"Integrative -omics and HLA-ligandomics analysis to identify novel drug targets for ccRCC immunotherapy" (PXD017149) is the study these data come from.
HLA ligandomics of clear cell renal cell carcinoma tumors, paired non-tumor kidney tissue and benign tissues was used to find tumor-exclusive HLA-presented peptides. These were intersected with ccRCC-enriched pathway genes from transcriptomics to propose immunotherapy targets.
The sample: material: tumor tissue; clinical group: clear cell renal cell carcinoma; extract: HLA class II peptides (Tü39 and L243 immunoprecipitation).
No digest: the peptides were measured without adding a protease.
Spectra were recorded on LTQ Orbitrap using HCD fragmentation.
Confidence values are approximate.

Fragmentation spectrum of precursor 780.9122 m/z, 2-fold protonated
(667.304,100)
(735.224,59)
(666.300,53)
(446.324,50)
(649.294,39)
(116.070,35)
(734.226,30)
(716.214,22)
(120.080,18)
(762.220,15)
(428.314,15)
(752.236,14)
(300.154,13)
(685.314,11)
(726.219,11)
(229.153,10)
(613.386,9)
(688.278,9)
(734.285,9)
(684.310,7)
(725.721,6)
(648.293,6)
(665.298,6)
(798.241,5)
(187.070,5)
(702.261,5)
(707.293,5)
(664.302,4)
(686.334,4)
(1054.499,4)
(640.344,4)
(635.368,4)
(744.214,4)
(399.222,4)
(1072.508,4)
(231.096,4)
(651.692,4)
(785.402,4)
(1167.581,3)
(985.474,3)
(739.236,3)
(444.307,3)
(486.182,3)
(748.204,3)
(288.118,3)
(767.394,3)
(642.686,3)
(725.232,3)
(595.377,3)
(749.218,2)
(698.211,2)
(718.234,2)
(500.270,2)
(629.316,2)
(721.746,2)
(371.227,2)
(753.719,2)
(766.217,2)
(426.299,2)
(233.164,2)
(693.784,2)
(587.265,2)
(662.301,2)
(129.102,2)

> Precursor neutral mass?
Computed: 1559.810 Da. Method: (m/z − 1.00728) × 2.

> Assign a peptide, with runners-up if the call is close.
{"GELVTEGVAESLFLP": "99%"}

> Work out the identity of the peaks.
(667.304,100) unassigned
(735.224,59) unassigned
(666.300,53) unassigned
(446.324,50) unassigned
(649.294,39) unassigned
(116.070,35) y1+
(734.226,30) unassigned
(716.214,22) unassigned
(120.080,18) immonium F
(762.220,15) unassigned
(428.314,15) unassigned
(752.236,14) unassigned
(300.154,13) b3+
(685.314,11) unassigned
(726.219,11) unassigned
(229.153,10) y2+
(613.386,9) unassigned
(688.278,9) unassigned
(734.285,9) unassigned
(684.310,7) unassigned
(725.721,6) unassigned
(648.293,6) unassigned
(665.298,6) unassigned
(798.241,5) unassigned
(187.070,5) b2+
(702.261,5) unassigned
(707.293,5) unassigned
(664.302,4) unassigned
(686.334,4) b7+
(1054.499,4) b11-H2O+
(640.344,4) unassigned
(635.368,4) unassigned
(744.214,4) unassigned
(399.222,4) b4+
(1072.508,4) b11+
(231.096,4) unassigned
(651.692,4) unassigned
(785.402,4) b8+
(1167.581,3) b12-H2O+
(985.474,3) b10+
(739.236,3) unassigned
(444.307,3) unassigned
(486.182,3) unassigned
(748.204,3) unassigned
(288.118,3) unassigned
(767.394,3) b8-H2O+
(642.686,3) unassigned
(725.232,3) unassigned
(595.377,3) unassigned
(749.218,2) unassigned
(698.211,2) unassigned
(718.234,2) unassigned
(500.270,2) b5+
(629.316,2) b6+
(721.746,2) unassigned
(371.227,2) a4+
(753.719,2) unassigned
(766.217,2) unassigned
(426.299,2) unassigned
(233.164,2) unassigned
(693.784,2) unassigned
(587.265,2) unassigned
(662.301,2) unassigned
(129.102,2) unassigned

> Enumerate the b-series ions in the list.
b2, b3, b4, b5, b6, b7, b8, b10 and b11.

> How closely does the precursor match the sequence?
A theoretical m/z of 780.9114 puts the error at +1.0 ppm.

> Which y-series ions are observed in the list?
y1 and y2.